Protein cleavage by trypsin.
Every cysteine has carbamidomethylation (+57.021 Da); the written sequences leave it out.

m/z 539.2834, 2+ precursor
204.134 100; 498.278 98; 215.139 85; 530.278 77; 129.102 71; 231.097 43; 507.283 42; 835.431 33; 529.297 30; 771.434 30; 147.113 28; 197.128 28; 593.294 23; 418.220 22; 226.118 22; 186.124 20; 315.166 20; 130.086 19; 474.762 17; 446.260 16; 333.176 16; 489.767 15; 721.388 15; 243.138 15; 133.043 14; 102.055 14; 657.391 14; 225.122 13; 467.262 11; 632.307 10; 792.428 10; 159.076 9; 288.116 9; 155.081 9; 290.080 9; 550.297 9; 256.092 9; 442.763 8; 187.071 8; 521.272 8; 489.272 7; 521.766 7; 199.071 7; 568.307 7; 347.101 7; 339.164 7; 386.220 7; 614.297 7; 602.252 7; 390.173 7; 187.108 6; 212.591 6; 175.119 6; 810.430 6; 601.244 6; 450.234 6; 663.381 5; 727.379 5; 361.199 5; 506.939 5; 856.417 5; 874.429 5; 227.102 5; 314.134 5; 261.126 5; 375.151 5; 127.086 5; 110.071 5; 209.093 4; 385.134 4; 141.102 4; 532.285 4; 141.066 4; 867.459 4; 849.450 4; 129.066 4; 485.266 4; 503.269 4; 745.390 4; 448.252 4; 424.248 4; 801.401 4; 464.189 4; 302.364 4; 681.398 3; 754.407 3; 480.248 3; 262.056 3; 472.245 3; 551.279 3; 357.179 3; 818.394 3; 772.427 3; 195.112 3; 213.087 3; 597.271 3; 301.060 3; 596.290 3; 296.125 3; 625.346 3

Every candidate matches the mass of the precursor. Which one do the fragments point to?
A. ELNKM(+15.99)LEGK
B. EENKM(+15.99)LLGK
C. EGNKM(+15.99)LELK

The answer is A, ELNKM(+15.99)LEGK.

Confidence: 0.99
What each peak is: 102.055 (a1) | 129.102 (y1-H2O) | 130.086 (y1-NH3) | 147.113 (y1) | 159.076 (internal EG-CO) | 186.124 (y2-H2O) | 187.071 (internal EG) | 187.108 (y2-NH3) | 204.134 (y2) | 215.139 (a2) | 225.122 (b2-H2O) | 261.126 (internal M(+15.99)L) | 315.166 (y3-H2O) | 333.176 (y3) | 339.164 (b3-H2O) | 357.179 (b3) | 361.199 (y6^2+) | 386.220 (y7-CH4SO^2+) | 390.173 (internal M(+15.99)LE) | 418.220 (y7^2+) | 442.763 (y8-CH4SO^2+) | 446.260 (y4) | 467.262 (b4-H2O) | 474.762 (y8^2+) | 485.266 (b4) | 503.269 (internal LNKM(+15.99)) | 507.283 (precursor-CH4SO^2+) | 529.297 (y5-CH4SO) | 530.278 (precursor-H2O^2+) | 568.307 (b5-CH4SO) | 593.294 (y5) | 614.297 (b5-H2O) | 632.307 (b5) | 657.391 (y6-CH4SO) | 681.398 (b6-CH4SO) | 721.388 (y6) | 727.379 (b6-H2O) | 745.390 (b6) | 771.434 (y7-CH4SO) | 772.427 (y7-CH4SO isotope) | 810.430 (b7-CH4SO) | 835.431 (y7) | 856.417 (b7-H2O) | 867.459 (b8-CH4SO) | 874.429 (b7)